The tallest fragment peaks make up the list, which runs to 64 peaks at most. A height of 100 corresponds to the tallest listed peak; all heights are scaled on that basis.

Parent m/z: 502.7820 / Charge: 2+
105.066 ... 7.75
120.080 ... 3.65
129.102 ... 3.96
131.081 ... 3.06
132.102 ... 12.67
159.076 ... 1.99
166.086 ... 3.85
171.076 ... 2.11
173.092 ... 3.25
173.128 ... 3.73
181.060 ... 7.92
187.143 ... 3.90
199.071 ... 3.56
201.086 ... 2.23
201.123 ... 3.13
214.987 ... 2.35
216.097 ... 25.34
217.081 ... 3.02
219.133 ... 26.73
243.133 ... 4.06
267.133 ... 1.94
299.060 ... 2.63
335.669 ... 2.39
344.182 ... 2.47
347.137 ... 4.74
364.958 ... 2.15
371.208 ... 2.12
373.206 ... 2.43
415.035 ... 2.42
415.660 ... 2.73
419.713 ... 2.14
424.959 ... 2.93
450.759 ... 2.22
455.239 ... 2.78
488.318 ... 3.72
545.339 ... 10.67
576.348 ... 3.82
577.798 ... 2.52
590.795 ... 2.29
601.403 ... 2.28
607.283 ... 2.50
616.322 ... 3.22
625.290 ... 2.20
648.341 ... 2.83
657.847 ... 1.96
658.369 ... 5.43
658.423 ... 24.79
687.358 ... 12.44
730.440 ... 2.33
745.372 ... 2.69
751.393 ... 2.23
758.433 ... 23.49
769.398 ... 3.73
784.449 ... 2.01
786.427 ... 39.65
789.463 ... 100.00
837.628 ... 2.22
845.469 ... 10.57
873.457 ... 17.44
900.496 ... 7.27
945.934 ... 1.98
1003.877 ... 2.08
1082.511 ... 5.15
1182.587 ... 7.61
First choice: SQMLRAVSL
How sure: 0.99
Modified residues: none
Formula: C42H77N13O13S
Calculated monoisotopic mass: 1003.5485 Da
Protein: Bromodomain adjacent to zinc finger domain protein 2A (BAZ2A, Q9UIF9)
Protein positions: 1108-1116
Species: Homo sapiens
Precursor neutral mass: 1003.549 Da
Fragment annotation:
105.066 ... 7.75 ?
120.080 ... 3.65 ?
129.102 ... 3.96 ?
131.081 ... 3.06 ?
132.102 ... 12.67 y1
159.076 ... 1.99 ?
166.086 ... 3.85 ?
171.076 ... 2.11 ?
173.092 ... 3.25 ?
173.128 ... 3.73 ?
181.060 ... 7.92 ?
187.143 ... 3.90 ?
199.071 ... 3.56 b2-NH3
201.086 ... 2.23 ?
201.123 ... 3.13 y2-H2O
214.987 ... 2.35 ?
216.097 ... 25.34 b2
217.081 ... 3.02 ?
219.133 ... 26.73 y2
243.133 ... 4.06 ?
267.133 ... 1.94 ?
299.060 ... 2.63 ?
335.669 ... 2.39 b6-NH3²⁺
344.182 ... 2.47 b6²⁺
347.137 ... 4.74 b3
364.958 ... 2.15 ?
371.208 ... 2.12 ?
373.206 ... 2.43 ?
415.035 ... 2.42 ?
415.660 ... 2.73 ?
419.713 ... 2.14 ?
424.959 ... 2.93 ?
450.759 ... 2.22 ?
455.239 ... 2.78 ?
488.318 ... 3.72 ?
545.339 ... 10.67 y5
576.348 ... 3.82 ?
577.798 ... 2.52 ?
590.795 ... 2.29 ?
601.403 ... 2.28 ?
607.283 ... 2.50 ?
616.322 ... 3.22 b5
625.290 ... 2.20 ?
648.341 ... 2.83 ?
657.847 ... 1.96 ?
658.369 ... 5.43 ?
658.423 ... 24.79 y6
687.358 ... 12.44 b6
730.440 ... 2.33 ?
745.372 ... 2.69 ?
751.393 ... 2.23 ?
758.433 ... 23.49 a7
769.398 ... 3.73 b7-NH3
784.449 ... 2.01 ?
786.427 ... 39.65 b7
789.463 ... 100.00 y7
837.628 ... 2.22 ?
845.469 ... 10.57 a8
873.457 ... 17.44 b8
900.496 ... 7.27 y8-NH3
945.934 ... 1.98 ?
1003.877 ... 2.08 ?
1082.511 ... 5.15 ?
1182.587 ... 7.61 ?

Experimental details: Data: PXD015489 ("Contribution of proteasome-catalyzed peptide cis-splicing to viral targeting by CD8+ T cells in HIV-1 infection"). The analysed material came from Homo sapiens. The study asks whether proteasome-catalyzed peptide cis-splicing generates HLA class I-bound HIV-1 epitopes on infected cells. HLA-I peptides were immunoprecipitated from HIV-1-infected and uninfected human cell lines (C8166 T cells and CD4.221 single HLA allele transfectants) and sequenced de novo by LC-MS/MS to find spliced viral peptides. Experimental condition: strain: C8166; material: T cell line cells; treatment: HIV-1 IIIB infection; extract: HLA class I-bound peptides (W6/32 immunoprecipitation). Which protease was used? None; the peptides were measured undigested. Spectra from Orbitrap Fusion Lumos.